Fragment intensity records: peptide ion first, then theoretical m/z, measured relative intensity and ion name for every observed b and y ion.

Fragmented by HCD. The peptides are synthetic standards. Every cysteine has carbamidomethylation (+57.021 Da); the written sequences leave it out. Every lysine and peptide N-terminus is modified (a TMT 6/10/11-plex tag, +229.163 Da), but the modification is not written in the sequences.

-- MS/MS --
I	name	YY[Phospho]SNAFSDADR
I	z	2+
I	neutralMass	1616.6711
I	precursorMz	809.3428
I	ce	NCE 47
Product m/z;height;label
175.119;100;y1
290.146;7;y2
361.183;58;y3
393.234;29;b1
476.210;5;y4
563.242;4;y5
636.263;16;b2
710.310;3;y6
723.295;4;b3
781.348;3;y7
837.338;22;b4
895.390;2;y8
908.375;7;b5
982.422;2;y9

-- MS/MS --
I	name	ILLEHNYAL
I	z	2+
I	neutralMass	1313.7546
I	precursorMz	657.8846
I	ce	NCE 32
Product m/z;height;label
203.139;1;y2
343.254;3;b1
418.266;44;b5^2+
456.338;4;b2
475.287;100;b6^2+
556.819;31;b7^2+
569.422;5;b3
592.337;15;b8^2+
617.304;1;y5
698.465;17;b4
835.524;4;b5
949.567;1;b6

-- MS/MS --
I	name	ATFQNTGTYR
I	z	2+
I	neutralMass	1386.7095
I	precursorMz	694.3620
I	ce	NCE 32
Product m/z;height;label
175.119;55;y1
301.207;50;b1
338.182;9;y2
402.255;36;b2
439.230;4;y3
496.251;15;y4
549.323;32;b3
597.299;15;y5
677.382;56;b4
711.342;24;y6
791.425;48;b5
839.401;26;y7
892.473;31;b6
949.494;32;b7
986.469;50;y8
1050.542;49;b8
1087.517;100;y9
1213.605;34;b9

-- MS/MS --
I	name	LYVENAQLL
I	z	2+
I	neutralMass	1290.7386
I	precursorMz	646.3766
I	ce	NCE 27
Product m/z;height;label
132.102;7;y1
245.186;60;y2
343.254;2;b1
373.245;6;y3
506.318;15;b2
558.325;2;y5
605.386;61;b3
734.429;52;b4
848.472;61;b5
919.509;51;b6
1047.567;100;b7
1160.651;2;b8

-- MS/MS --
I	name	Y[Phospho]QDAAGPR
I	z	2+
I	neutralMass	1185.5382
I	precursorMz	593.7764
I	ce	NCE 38
Product m/z;height;label
175.119;56;y1
272.172;21;y2
329.193;24;y3
400.230;15;y4
471.267;100;y5
473.200;14;b1
586.294;9;y6
601.258;8;b2
714.353;8;y7
716.285;99;b3
787.323;25;b4
858.360;38;b5
915.381;28;b6

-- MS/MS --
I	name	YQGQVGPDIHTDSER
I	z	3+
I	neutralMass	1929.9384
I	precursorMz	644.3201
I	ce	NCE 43
Product m/z;height;label
175.119;69;y1
304.162;5;y2
372.667;21;y6^2+
391.194;70;y3
393.234;50;b1
506.221;20;y4
521.292;47;b2
535.249;3;y9^2+
578.314;53;b3
607.268;59;y5
706.372;100;b4
744.327;38;y6
805.441;19;b5
857.411;23;y7
862.462;14;b6
972.438;8;y8
1069.491;6;y9
1074.542;14;b8
1126.512;8;y10

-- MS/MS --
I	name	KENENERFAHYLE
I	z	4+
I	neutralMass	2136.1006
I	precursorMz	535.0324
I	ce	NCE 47
Product m/z;height;label
148.060;30;y1
261.145;17;y2
294.218;6;b1^2+
358.739;18;b2^2+
415.760;18;b3^2+
453.586;100;b7^3+
480.282;25;b4^2+
502.609;21;b8^3+
526.288;20;b9^3+
537.303;28;b5^2+
571.974;8;b10^3+
587.428;5;b1
601.825;40;b6^2+
679.875;17;b7^2+
753.409;10;b8^2+
788.928;9;b9^2+
959.556;3;b4
1073.599;2;b5
1202.642;3;b6